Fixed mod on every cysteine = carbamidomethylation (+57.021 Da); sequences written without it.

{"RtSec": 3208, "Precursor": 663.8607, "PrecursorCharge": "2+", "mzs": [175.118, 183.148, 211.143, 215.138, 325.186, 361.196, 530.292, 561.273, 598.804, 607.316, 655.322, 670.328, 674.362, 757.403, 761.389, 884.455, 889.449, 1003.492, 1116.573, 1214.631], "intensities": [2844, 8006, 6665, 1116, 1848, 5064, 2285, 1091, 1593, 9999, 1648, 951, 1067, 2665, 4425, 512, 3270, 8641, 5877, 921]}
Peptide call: IPLNQSLAEWR 99%
Modified residues: none
Error: -1.8 ppm
What each peak is: 175.118 (y1+), 183.148 (a2+), 211.143 (b2+), 325.186 (internal PLN), 361.196 (y2+), 561.273 (y4+), 598.804 (y10-NH3++), 607.316 (y10++), 674.362 (y5+), 761.389 (y6+), 889.449 (y7+), 1003.492 (y8+), 1116.573 (y9+)

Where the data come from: The proteins underwent trypsin digestion. Instrument used: Q Exactive.